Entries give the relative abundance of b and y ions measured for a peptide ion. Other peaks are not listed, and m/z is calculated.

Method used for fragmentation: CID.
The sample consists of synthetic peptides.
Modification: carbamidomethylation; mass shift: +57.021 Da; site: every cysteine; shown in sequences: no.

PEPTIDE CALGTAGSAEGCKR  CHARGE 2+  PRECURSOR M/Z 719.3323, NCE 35
232.08 <13> = b2
303.21 <5> = y2
345.16 <37> = b3
402.18 <4> = b4
404.19 <1> = y7^2
432.70 <3> = y8^2
463.24 <4> = y3
468.22 <10> = y9^2
503.23 <11> = b5
518.75 <4> = y10^2
520.27 <67> = y4
547.26 <35> = y11^2
574.27 <11> = b6
603.80 <32> = y12^2
631.29 <9> = b7
632.28 <6> = b13^2
639.32 <23> = y13^2
649.31 <32> = y5
789.36 <4> = b9
807.38 <30> = y7
864.40 <100> = y8
918.40 <8> = b10
935.44 <93> = y9
1036.48 <35> = y10
1093.51 <79> = y11
1206.59 <18> = y12
1263.55 <2> = b13

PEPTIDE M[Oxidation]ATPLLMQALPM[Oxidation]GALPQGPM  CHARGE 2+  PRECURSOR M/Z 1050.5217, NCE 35
304.13 <1> = y3
320.13 <1> = b3
417.18 <1> = b4
432.19 <1> = y4
529.24 <24> = y5
530.26 <5> = b5
642.33 <6> = y6
643.35 <3> = b6
713.37 <1> = y7
770.39 <1> = y8
774.39 <4> = b7
902.45 <3> = b8
917.42 <1> = y9
973.48 <12> = b9
1014.47 <100> = y10
1086.57 <63> = b10
1127.56 <13> = y11
1183.62 <1> = b11
1198.60 <4> = y12
1326.65 <7> = y13
1330.66 <1> = b12
1387.68 <1> = b13
1457.69 <4> = y14
1458.72 <8> = b14
1570.78 <3> = y15
1571.80 <33> = b15
1668.85 <1> = b16
1683.86 <1> = y16
1780.92 <2> = y17
1796.91 <2> = b17
1853.93 <1> = b18
1950.98 <1> = b19

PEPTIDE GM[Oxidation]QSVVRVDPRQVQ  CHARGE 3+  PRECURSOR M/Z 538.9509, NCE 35
205.06 <11> = b2
246.14 <2> = y2
265.66 <1> = y4^2
314.18 <8> = y5^2
333.12 <6> = b3
371.70 <2> = y6^2
374.20 <1> = y3
387.70 <4> = b7^2
420.15 <5> = b4
421.23 <2> = y7^2
437.23 <6> = b8^2
494.75 <46> = b9^2
499.28 <19> = y8^2
519.22 <10> = b5
530.30 <18> = y4
543.27 <1> = b10^2
548.81 <37> = y9^2
598.35 <16> = y10^2
618.29 <3> = b6
621.32 <2> = b11^2
627.36 <58> = y5
641.86 <68> = y11^2
685.35 <11> = b12^2
705.89 <100> = y12^2
734.89 <44> = b13^2
742.38 <6> = y6
774.39 <1> = b7
779.41 <1> = y13^2
841.45 <2> = y7
873.46 <1> = b8
988.49 <5> = b9

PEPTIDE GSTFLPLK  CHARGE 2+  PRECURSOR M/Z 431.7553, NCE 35
145.06 <13> = b2
147.11 <5> = y1
246.11 <6> = b3
260.20 <2> = y2
309.20 <1> = y5^2
357.25 <49> = y3
359.73 <100> = y6^2
393.18 <13> = b4
403.24 <4> = y7^2
470.33 <34> = y4
506.26 <32> = b5
603.31 <2> = b6
617.40 <51> = y5
716.40 <17> = b7
718.45 <67> = y6

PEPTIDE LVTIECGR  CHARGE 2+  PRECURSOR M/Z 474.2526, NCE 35
175.12 <1> = y1
213.16 <29> = b2
232.14 <2> = y2
261.11 <1> = y4^2
314.21 <8> = b3
317.65 <1> = y5^2
368.18 <18> = y6^2
392.17 <8> = y3
417.71 <1> = y7^2
427.29 <5> = b4
521.21 <25> = y4
556.33 <4> = b5
634.30 <14> = y5
716.36 <1> = b6
735.35 <100> = y6
773.39 <1> = b7
834.41 <1> = y7

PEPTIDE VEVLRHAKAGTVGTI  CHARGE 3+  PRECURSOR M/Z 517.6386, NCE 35
229.12 <5> = b2
233.15 <6> = y2
290.17 <4> = y3
299.19 <1> = b5^2
328.19 <1> = b3
367.72 <2> = b6^2
389.24 <2> = y4
403.24 <8> = b7^2
467.29 <2> = b8^2
490.29 <8> = y5
502.80 <11> = b9^2
531.31 <1> = b10^2
547.31 <1> = y6
581.84 <13> = b11^2
597.37 <1> = b5
612.36 <4> = y12^2
631.37 <33> = b12^2
659.88 <32> = b13^2
661.90 <28> = y13^2
710.41 <100> = b14^2
726.42 <4> = y14^2
734.43 <2> = b6
746.44 <2> = y8
805.47 <2> = b7
817.48 <1> = y9
933.56 <1> = b8
954.54 <1> = y10

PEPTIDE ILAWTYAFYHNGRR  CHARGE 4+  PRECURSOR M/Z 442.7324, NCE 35
130.09 <3> = y3^3
166.11 <1> = y2^2
168.10 <1> = y4^3
175.12 <5> = y1
194.62 <1> = y3^2
227.18 <41> = b2
251.65 <1> = y4^2
268.14 <3> = y6^3
298.21 <6> = b3
317.16 <11> = y7^3
320.18 <6> = y5^2
331.22 <1> = y2
340.84 <21> = y8^3
388.24 <2> = y3
395.20 <19> = y9^3
401.71 <21> = y6^2
428.88 <26> = y10^3
475.24 <63> = y7^2
484.29 <4> = b4
490.91 <37> = y11^3
502.28 <4> = y4
510.76 <98> = y8^2
552.28 <66> = y13^3
585.34 <12> = b5
592.29 <35> = y9^2
633.82 <3> = b10^2
639.34 <1> = y5
642.82 <100> = y10^2
690.84 <1> = b11^2
719.35 <1> = b12^2
735.85 <17> = y11^2
748.40 <6> = b6
771.37 <2> = y12^2
797.40 <1> = b13^2
802.41 <1> = y6
819.44 <3> = b7
949.48 <1> = y7
966.51 <1> = b8
1129.57 <1> = b9

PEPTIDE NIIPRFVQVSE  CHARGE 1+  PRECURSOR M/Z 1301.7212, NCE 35
438.27 <2> = b4
462.22 <1> = y4
561.29 <2> = y5
594.37 <30> = b5
708.36 <6> = y6
741.44 <10> = b6
840.51 <11> = b7
864.46 <5> = y7
961.51 <100> = y8
968.57 <25> = b8
1067.64 <23> = b9
1074.59 <26> = y9
1154.67 <55> = b10
1187.68 <28> = y10

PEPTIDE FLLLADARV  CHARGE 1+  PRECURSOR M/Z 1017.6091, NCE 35
345.22 <100> = y3
374.24 <10> = b3
460.25 <6> = y4
487.33 <3> = b4
531.29 <4> = y5
558.36 <6> = b5
644.37 <5> = y6
673.39 <8> = b6
744.43 <9> = b7
757.46 <11> = y7
870.54 <2> = y8
900.53 <81> = b8

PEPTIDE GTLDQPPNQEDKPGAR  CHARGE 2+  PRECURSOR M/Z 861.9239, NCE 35
246.16 <1> = y2
272.16 <1> = b3
303.18 <1> = y3
387.19 <3> = b4
400.23 <27> = y4
450.73 <1> = y8^2
507.75 <2> = y9^2
515.25 <5> = b5
528.33 <48> = y5
556.28 <8> = y10^2
604.80 <100> = y11^2
612.30 <1> = b6
643.35 <10> = y6
668.83 <25> = y12^2
709.35 <2> = b7
726.35 <7> = y13^2
739.35 <1> = b14^2
772.39 <7> = y7
782.89 <8> = y14^2
823.39 <2> = b8
833.41 <1> = y15^2
900.45 <4> = y8
951.45 <2> = b9
1014.50 <4> = y9
1080.50 <2> = b10
1111.55 <24> = y10
1195.52 <17> = b11
1208.60 <83> = y11
1323.62 <8> = b12
1336.66 <1> = y12
1420.67 <1> = b13
1451.69 <1> = y13
1477.69 <1> = b14
1548.73 <2> = b15
1564.77 <1> = y14

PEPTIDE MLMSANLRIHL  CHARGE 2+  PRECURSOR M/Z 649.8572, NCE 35
245.13 <18> = b2
269.16 <21> = y2
326.22 <1> = y5^2
376.17 <7> = b3
382.24 <12> = y3
383.24 <3> = y6^2
459.24 <3> = b8^2
462.27 <23> = y8^2
463.20 <6> = b4
515.78 <3> = b9^2
527.79 <82> = y9^2
534.24 <16> = b5
538.35 <46> = y4
584.31 <100> = b10^2
584.34 <100> = y10^2
761.37 <5> = b7
765.47 <31> = y6
836.51 <24> = y7
917.47 <20> = b8
923.54 <54> = y8
1030.55 <46> = b9
1054.58 <37> = y9
1167.61 <4> = b10
1167.67 <4> = y10

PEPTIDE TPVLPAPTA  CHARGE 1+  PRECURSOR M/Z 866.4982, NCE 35
288.16 <34> = y3
298.18 <4> = b3
359.19 <3> = y4
411.26 <15> = b4
456.25 <100> = y5
508.31 <3> = b5
569.33 <27> = y6
579.35 <51> = b6
668.40 <2> = y7
676.40 <2> = b7
765.45 <2> = y8
777.45 <11> = b8